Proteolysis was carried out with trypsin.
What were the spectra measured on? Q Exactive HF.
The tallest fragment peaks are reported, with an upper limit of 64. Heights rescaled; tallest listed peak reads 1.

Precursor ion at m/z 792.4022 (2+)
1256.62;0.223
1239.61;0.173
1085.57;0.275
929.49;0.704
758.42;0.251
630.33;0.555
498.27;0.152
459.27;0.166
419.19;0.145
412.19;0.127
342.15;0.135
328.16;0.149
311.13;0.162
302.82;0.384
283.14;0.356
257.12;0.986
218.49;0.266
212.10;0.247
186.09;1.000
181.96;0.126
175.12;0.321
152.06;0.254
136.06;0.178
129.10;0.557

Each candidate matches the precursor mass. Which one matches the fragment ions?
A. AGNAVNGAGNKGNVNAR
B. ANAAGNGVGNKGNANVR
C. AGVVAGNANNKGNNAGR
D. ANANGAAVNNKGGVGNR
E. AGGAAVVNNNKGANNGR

Which one? B, ANAAGNGVGNKGNANVR.

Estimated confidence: almost certain
Marked peaks:
mz,ion
186.09,b2
257.12,b3
929.49,y9
630.33,y6
175.12,y1
1085.57,y11
758.42,y7
1256.62,y13
1239.61,y13-NH3
459.27,y4
311.13,b4-NH3
328.16,b4